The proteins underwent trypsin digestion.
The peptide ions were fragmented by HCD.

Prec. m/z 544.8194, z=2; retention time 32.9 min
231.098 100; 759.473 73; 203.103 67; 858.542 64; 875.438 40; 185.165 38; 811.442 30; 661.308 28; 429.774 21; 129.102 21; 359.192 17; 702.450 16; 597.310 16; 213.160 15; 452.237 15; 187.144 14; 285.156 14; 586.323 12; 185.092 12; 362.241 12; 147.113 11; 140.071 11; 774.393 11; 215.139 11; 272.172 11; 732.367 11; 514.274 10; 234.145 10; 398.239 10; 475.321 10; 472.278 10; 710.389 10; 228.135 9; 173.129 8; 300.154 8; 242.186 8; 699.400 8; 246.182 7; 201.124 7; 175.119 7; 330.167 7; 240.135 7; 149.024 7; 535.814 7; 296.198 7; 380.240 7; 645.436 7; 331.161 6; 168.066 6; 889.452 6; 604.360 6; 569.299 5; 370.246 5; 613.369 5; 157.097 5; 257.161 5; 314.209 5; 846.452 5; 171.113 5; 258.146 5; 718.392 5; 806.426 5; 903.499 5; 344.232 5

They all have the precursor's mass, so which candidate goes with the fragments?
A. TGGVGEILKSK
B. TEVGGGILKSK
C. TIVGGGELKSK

TEVGGGILKSK, choice B. Count of matched b and y ions: 4 for A, 12 for B and 7 for C.

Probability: 99%
Fragment assignments:
| m/z | ion |
|---|---|
| 147.113 | y1 |
| 234.145 | y2 |
| 362.241 | y3 |
| 475.321 | y4 |
| 645.436 | y6 |
| 702.450 | y7 |
| 759.473 | y8 |
| 380.240 | y8++ |
| 858.542 | y9 |
| 429.774 | y9++ |
| 231.098 | b2 |
| 330.167 | b3 |
| 129.102 | y1-H2O |
| 344.232 | y3-H2O |
| 203.103 | a2 |
| 535.814 | parent-H2O++ |
| 157.097 | VG internal |
| 171.113 | GI internal |
| 228.135 | GGI internal |
| 242.186 | LK internal |
| 285.156 | GGGI internal |